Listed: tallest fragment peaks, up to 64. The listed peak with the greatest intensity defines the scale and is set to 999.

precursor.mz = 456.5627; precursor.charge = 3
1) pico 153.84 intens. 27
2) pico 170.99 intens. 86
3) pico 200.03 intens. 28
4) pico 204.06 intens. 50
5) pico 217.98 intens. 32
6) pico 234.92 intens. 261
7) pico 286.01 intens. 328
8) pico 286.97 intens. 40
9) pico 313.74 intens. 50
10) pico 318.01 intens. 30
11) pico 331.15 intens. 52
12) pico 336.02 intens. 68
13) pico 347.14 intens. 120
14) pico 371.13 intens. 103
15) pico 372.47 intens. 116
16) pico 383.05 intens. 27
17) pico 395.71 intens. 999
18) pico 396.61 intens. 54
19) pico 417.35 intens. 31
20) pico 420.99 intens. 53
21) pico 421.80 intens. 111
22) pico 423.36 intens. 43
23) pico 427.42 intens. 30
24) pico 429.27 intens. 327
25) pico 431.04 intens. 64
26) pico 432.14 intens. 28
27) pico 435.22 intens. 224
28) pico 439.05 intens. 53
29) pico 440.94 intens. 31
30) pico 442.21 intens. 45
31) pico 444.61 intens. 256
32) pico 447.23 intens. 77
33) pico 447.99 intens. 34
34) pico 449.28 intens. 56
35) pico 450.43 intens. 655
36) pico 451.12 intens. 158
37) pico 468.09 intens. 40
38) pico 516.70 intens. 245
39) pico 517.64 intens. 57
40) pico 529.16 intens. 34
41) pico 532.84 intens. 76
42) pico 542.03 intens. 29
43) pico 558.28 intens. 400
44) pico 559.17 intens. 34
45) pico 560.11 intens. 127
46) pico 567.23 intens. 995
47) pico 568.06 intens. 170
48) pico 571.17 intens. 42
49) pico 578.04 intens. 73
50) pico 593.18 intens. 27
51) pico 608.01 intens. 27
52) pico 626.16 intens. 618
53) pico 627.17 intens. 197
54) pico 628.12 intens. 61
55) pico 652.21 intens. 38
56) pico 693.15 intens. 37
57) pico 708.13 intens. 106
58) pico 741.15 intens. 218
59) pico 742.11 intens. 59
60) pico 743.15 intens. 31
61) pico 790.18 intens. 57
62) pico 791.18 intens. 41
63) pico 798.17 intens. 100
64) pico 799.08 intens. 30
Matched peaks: 234.92: b2 or y4(2+), 331.15: y3, 336.02: b3, 347.14: y7(2+), 395.71: y8(2+), 449.28: b4, 516.70: y10(2+), 560.11: b5-H2O, 567.23: y11(2+)
Rank 1: SM[+15.9949]TLEPPGAHGVR
Match probability: 99%
Also possible: none close
Modified residues: oxidation on M2 | Molecular formula: C57H94N18O19S | Precursor error: -0.0 ppm | Matched intensity: 34% | Cleavages seen: 6 of 12 | From protein: Aconitate hydratase (KP509_10G044400, A0A8T2TYH3) | Position in protein: 742-754 | Protein's organism: Ceratopteris richardii | Neutral mass: 1366.666 Da | Residues the ladder does not order: S1-M2, P7-H10, G11-R13

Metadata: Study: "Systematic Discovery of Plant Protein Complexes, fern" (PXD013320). The origin of the sample is Ceratopteris richardii. Frozen fronds powdered, extracted in Tris/NaCl/NP40 buffer, fractionated by SEC (BioSep SEC-s4000), SP3 bead digestion with trypsin, C18 desalting, Orbitrap Fusion data-dependent CID, 75 min gradient. Recorded for this sample: run type: fraction series; material: frond extract; extract: native extract, size exclusion chromatography. Proteolytic enzyme: trypsin. Instrument: Orbitrap Fusion. The fragment scans are low resolution (about ±0.5 m/z).